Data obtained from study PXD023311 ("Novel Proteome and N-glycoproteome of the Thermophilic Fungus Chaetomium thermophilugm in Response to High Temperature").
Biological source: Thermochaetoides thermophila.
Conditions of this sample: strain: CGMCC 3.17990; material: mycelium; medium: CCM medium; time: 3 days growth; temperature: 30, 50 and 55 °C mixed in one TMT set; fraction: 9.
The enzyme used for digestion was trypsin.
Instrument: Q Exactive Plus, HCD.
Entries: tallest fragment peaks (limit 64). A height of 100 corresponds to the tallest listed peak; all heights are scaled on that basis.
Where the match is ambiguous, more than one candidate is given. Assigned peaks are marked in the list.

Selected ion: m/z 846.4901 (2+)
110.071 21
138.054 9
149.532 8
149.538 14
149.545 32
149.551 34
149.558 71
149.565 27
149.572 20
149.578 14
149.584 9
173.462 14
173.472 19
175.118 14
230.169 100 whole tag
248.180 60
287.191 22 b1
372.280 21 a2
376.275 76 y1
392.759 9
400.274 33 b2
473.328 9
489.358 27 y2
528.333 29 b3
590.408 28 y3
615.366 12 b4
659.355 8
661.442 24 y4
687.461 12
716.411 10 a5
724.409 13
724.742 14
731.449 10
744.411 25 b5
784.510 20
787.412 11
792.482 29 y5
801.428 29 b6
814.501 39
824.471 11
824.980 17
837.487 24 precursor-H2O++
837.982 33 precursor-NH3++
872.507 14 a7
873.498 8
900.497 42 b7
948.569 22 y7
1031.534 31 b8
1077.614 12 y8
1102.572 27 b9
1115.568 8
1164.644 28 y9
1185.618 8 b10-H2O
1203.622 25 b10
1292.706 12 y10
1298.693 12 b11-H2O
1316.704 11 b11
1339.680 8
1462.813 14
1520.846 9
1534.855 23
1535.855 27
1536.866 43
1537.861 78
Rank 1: [+229.1629]-GIQSEGVMATIK[+229.1629] 0.99
Mods: a TMT 6/10/11-plex tag on the N-terminus and a TMT 6/10/11-plex tag on K12
Molecular formula: C68[13C]8H132N16[15N]2O22S
Calculated mass: 1690.9693 Da
Intensity explained: 50%
Protein: beta-glucosidase (CTHT_0010430, G0S0L4)
Position in protein: 262-273
Taxon: Chaetomium thermophilum
Precursor neutral mass: 1690.966 Da